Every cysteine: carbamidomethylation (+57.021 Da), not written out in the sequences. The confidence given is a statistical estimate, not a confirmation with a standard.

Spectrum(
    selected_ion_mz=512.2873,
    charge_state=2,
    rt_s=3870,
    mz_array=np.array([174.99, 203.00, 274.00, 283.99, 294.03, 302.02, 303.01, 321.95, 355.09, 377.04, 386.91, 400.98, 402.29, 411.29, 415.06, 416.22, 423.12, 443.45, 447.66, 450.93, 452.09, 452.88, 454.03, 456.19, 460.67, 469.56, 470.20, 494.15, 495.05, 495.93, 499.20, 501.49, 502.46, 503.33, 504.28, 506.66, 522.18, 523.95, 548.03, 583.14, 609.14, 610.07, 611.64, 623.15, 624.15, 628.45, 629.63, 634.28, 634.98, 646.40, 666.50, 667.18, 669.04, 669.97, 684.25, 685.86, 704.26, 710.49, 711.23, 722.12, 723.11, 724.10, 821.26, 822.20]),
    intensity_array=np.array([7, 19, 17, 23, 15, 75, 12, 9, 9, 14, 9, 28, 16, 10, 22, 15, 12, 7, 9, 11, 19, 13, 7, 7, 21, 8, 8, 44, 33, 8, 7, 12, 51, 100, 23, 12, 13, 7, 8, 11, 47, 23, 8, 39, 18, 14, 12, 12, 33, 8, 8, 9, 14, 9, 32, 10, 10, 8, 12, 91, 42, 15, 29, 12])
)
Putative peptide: MAVLSSLFR
Confidence: very strong
Not ruled out: none close
Modifications: none | Monoisotopic mass: 1022.5583 Da | Precursor error: +1.7 ppm | Matched intensity: 45% | Backbone bonds with an ion: 5 of 8 | Observed mass: 1022.560 Da
Fragment matches: [(503.33, "p-H2O^2"), (722.12, "y6"), (302.02, "b3"), (609.14, "y5"), (723.11, "y6 M+1"), (684.25, "b7-H2O"), (821.26, "y7"), (283.99, "b3-H2O"), (610.07, "y5 M+1"), (415.06, "b4"), (203.00, "b2"), (274.00, "a3"), (522.18, "y4"), (822.20, "y7 M+1"), (411.29, "y7^2"), (704.26, "y6-H2O"), (321.95, "y2")]

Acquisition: The digestion used trypsin. The fragmentation method was CID. Fragment tolerance: 0.5 m/z.